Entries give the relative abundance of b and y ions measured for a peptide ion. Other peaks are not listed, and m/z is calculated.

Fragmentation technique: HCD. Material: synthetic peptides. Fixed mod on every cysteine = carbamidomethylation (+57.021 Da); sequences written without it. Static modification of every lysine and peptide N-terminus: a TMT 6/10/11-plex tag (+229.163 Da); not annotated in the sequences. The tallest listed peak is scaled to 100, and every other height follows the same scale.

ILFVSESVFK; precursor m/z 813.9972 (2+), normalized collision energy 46
343.254	100	b(1)
376.276	26	y(1)
456.338	70	b(2)
523.344	24	y(2)
603.407	38	b(3)
622.413	6	y(3)
702.475	12	b(4)
709.445	7	y(4)
789.507	6	b(5)
838.487	2	y(5)
918.550	5	b(6)
925.519	5	y(6)
1005.582	4	b(7)
1024.588	2	y(7)

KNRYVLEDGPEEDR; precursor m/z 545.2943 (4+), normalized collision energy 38
175.119	53	y(1)
286.529	8	b(3)³⁺
290.146	35	y(2)
294.218	2	b(1)²⁺
323.146	33	y(5)²⁺
340.883	6	b(4)³⁺
351.239	2	b(2)²⁺
351.656	5	y(6)²⁺
373.906	13	b(5)³⁺
411.601	13	b(6)³⁺
419.188	25	y(3)
429.290	5	b(3)²⁺
454.615	28	b(7)³⁺
492.957	100	b(8)³⁺
510.821	4	b(4)²⁺
511.965	45	b(9)³⁺
544.315	9	b(10)³⁺
548.231	37	y(4)
560.356	13	b(5)²⁺
587.330	7	b(11)³⁺
616.898	11	b(6)²⁺
630.344	5	b(12)³⁺
645.284	24	y(5)
668.686	10	b(13)³⁺
681.419	15	b(7)²⁺
702.305	48	y(6)
738.932	35	b(8)²⁺
767.443	39	b(9)²⁺
817.332	10	y(7)
880.491	3	b(11)²⁺
946.375	4	y(8)
1059.459	2	y(9)

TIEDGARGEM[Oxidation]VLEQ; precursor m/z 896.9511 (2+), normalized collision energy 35
147.076	24	y(1)
276.119	5	y(2)
331.218	46	b(1)
389.203	5	y(3)
444.302	22	b(2)
486.769	13	b(7)²⁺
515.280	3	b(8)²⁺
573.345	29	b(3)
579.801	25	b(9)²⁺
653.319	10	b(10)²⁺
688.371	100	b(4)
702.853	8	b(11)²⁺
745.393	13	b(5)
759.395	17	b(12)²⁺
816.430	17	b(6)
823.917	27	b(13)²⁺
972.531	6	b(7)
1105.531	21	y(10)
1158.595	8	b(9)

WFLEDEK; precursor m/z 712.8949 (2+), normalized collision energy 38
376.276	50	y(1)
416.250	88	b(1)
505.318	100	y(2)
563.318	56	b(2)
620.345	37	y(3)
676.402	28	b(3)
749.388	33	y(4)
805.445	22	b(4)
862.472	32	y(5)
920.472	44	b(5)
1009.540	41	y(6)
1049.514	9	b(6)

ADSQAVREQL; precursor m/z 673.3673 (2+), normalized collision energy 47
132.102	7	y(1)
260.160	4	y(2)
301.207	20	b(1)
358.208	2	y(6)²⁺
416.234	73	b(2)
479.269	11	b(7)²⁺
503.266	31	b(3)
543.791	3	b(8)²⁺
545.304	8	y(4)
607.820	3	b(9)²⁺
631.325	100	b(4)
644.373	6	y(5)
702.362	86	b(5)
715.410	8	y(6)
801.430	19	b(6)
843.468	6	y(7)
930.500	46	y(8)
1045.527	7	y(9)

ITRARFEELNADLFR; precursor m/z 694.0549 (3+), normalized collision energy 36
175.119	73	y(1)
322.187	8	y(2)
343.254	6	b(1)
414.274	6	b(5)²⁺
435.271	91	y(3)
444.302	3	b(2)
487.809	2	b(6)²⁺
552.330	11	b(7)²⁺
616.851	19	b(8)²⁺
621.336	6	y(5)
671.440	2	b(4)
673.393	9	b(9)²⁺
730.415	10	b(10)²⁺
735.378	10	y(6)
765.933	8	b(11)²⁺
823.447	100	b(12)²⁺
848.462	13	y(7)
879.989	5	b(13)²⁺
953.523	20	b(14)²⁺
977.505	9	y(8)
1106.548	3	y(9)
1253.616	5	y(10)

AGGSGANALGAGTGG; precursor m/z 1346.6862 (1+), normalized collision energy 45
133.061	3	y(2)
234.108	3	y(3)
301.207	85	b(1)
358.229	50	b(2)
415.250	56	b(3)
502.282	68	b(4)
559.304	89	b(5)
630.341	54	b(6)
744.384	100	b(7)
815.421	15	b(8)
928.505	2	b(9)
985.526	2	b(10)

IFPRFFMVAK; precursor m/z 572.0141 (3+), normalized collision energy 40
273.694	2	y(3)²⁺
339.215	1	y(4)²⁺
343.254	47	b(1)
372.242	42	b(4)²⁺
376.276	54	y(1)
445.776	4	b(5)²⁺
447.313	100	y(2)
490.323	49	b(2)
519.310	8	b(6)²⁺
546.381	62	y(3)
564.333	1	y(7)²⁺
584.831	12	b(7)²⁺
587.375	2	b(3)
612.860	17	y(8)²⁺
634.365	10	b(8)²⁺
669.883	10	b(9)²⁺
677.422	37	y(4)
686.394	34	y(9)²⁺
824.490	14	y(5)
971.559	12	y(6)
1037.613	1	b(6)
1168.654	2	b(7)
1267.722	1	b(8)
1338.759	2	b(9)

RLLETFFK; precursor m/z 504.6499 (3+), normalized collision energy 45
193.639	43	b(1)²⁺
250.181	10	b(2)²⁺
262.176	1	y(2)²⁺
306.723	9	b(3)²⁺
371.245	32	b(4)²⁺
376.276	94	y(1)
386.271	22	b(1)
421.768	14	b(5)²⁺
495.303	8	b(6)²⁺
499.355	6	b(2)
523.344	100	y(2)
568.837	2	b(7)²⁺
612.439	8	b(3)
670.413	31	y(3)
741.482	20	b(4)
771.460	13	y(4)
842.530	10	b(5)
900.503	6	y(5)
989.598	8	b(6)
1013.587	2	y(6)
1126.671	2	y(7)
1136.667	2	b(7)